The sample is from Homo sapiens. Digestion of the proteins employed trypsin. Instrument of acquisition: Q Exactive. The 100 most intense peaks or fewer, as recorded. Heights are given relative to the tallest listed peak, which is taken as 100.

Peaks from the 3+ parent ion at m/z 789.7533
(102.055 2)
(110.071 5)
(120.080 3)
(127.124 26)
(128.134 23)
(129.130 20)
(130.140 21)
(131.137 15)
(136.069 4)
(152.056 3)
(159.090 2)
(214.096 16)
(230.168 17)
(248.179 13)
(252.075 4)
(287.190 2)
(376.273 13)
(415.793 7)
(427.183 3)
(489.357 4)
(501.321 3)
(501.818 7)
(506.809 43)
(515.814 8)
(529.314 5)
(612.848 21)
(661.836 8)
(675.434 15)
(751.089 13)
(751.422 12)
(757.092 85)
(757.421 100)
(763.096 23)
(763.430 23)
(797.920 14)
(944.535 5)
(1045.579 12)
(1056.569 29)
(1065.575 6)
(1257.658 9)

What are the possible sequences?
  [+229.1629]-GLEGK[+229.1629]S[+79.9663]PDTGPDWLK[+229.1629] | 0.99

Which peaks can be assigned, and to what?
376.273,y1
489.357,y2
675.434,y3
944.535,y6
1045.579,y7
1257.658,y9
287.190,b1
529.314,b3
661.836,b8 2+
506.809,b6-H3PO4 2+
612.848,b8-H3PO4 2+
797.920,b12-H3PO4 2+
501.321,a3
757.092,p-H3PO4 3+
102.055,imm. E
159.090,imm. W
230.168,whole tag
127.124,reporter
128.134,reporter
129.130,reporter
130.140,reporter
131.137,reporter
757.421,p-H3PO4 3+ isotope

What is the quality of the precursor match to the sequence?
The calculated m/z equals 789.7570; accordingly, the error equals -4.7 ppm.

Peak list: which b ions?
b1, b3 and b8.

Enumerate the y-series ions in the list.
y1, y2, y3, y6, y7 and y9.